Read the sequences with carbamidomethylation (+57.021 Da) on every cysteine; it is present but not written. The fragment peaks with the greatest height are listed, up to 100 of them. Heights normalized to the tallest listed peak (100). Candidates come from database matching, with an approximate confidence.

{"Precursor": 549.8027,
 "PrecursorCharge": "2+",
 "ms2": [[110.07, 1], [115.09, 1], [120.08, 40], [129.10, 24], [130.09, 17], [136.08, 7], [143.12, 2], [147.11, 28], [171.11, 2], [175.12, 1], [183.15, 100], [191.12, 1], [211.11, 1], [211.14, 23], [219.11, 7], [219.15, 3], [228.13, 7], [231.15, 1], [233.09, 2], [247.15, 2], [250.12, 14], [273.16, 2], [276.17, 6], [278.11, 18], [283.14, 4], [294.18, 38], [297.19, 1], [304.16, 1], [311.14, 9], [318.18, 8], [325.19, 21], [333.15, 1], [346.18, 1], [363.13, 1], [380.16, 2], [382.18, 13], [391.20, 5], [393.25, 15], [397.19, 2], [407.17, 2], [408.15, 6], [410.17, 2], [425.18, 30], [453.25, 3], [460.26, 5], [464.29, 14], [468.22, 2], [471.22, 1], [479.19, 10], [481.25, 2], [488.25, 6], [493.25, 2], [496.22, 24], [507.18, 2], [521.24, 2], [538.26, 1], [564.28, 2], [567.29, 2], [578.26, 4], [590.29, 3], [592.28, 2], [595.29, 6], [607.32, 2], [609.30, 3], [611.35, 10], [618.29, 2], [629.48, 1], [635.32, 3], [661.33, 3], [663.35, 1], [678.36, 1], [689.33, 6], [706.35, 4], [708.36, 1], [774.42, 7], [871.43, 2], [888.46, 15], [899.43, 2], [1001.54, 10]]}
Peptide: PLNYFAVFK (99%)
Modifications: none
Precursor error: -0.1 ppm
Explained intensity: 87%
Peak labels:
- 147.11: y1
- 294.18: y2
- 393.25: y3
- 464.29: y4
- 611.35: y5
- 774.42: y6
- 888.46: y7
- 1001.54: y8
- 211.14: b2
- 325.19: b3
- 488.25: b4
- 635.32: b5
- 706.35: b6
- 129.10: y1-H2O
- 130.09: y1-NH3
- 276.17: y2-H2O
- 871.43: y7-NH3
- 471.22: b4-NH3
- 618.29: b5-NH3
- 689.33: b6-NH3
- 183.15: a2
- 297.19: a3
- 460.26: a4
- 607.32: a5
- 678.36: a6
- 143.12: int AV-CO
- 171.11: int AV
- 191.12: int FA-CO
- 219.11: int FA
- 219.15: int VF-CO
- 228.13: int LN
- 247.15: int VF
- 250.12: int NY-CO
- 278.11: int NY
- 283.14: int YF-CO
- 311.14: int YF
- 318.18: int FAV
- 382.18: int YFA
- 391.20: int LNY
- 425.18: int NYF
- 481.25: int YFAV
- 496.22: int NYFA
- 538.26: int LNYF
- 120.08: imm F
- 136.08: imm Y

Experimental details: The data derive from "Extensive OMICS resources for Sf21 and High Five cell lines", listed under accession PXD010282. Species listed for the study: Spodoptera frugiperda and Trichoplusia ni. Proteolysis was carried out with trypsin. Charge deconvolution was applied to those fragments whose charge was readable.